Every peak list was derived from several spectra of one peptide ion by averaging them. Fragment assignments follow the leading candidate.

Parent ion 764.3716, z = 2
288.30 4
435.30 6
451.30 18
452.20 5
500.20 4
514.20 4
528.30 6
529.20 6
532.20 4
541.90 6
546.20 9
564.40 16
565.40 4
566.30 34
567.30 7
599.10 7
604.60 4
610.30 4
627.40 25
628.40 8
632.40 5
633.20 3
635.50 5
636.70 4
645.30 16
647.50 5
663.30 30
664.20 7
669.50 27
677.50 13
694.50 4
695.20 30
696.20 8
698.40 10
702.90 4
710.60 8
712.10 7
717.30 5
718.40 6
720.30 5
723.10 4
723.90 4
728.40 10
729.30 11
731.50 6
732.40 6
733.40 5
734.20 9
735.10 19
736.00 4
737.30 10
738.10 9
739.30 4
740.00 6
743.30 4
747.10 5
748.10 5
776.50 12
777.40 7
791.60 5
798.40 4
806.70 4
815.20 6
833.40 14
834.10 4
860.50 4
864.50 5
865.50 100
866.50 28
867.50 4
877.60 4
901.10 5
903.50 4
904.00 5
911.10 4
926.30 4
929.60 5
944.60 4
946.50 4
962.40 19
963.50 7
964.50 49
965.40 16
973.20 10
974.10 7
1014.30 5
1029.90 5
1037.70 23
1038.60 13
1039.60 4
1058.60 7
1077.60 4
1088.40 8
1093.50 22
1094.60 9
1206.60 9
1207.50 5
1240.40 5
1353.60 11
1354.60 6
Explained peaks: {"865.50": "y7", "964.50": "y8", "566.30": "y4", "695.20": "y5", "663.30": "b6", "866.50": "y7 M+1", "1093.50": "y9", "962.40": "b9", "451.30": "y3", "564.40": "b5", "965.40": "y8 M+1", "645.30": "b6-18", "833.40": "b8", "677.50": "y11(2+)", "776.50": "b7", "1353.60": "b12 or y11", "1206.60": "y10", "546.20": "b5-18", "1094.60": "y9 M+1", "696.20": "y5 M+1", "777.40": "b7 M+1", "963.50": "b9 M+1", "664.20": "b6 M+1", "567.30": "y4 M+1", "435.30": "b4", "1207.50": "y10 M+1", "452.20": "y3 M+1", "946.50": "y8-18", "288.30": "y2", "1077.60": "b10", "565.40": "b5 M+1"}
Suggested sequence: SSM[+15.9949]LEVLGEDYIR
Estimated probability: 99%
Mods: oxidation on M3 | Protein match: Dipeptide transport system permease protein DppB (dppB, P0AEF8) | Protein positions: 226-238 | Protein's organism: Escherichia coli | Order not fixed by the main ion series: I12-R13

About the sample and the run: The sample originates from Escherichia coli. Tandem mass spectra were obtained by CID. Expect fragment mass errors of up to 0.5 m/z.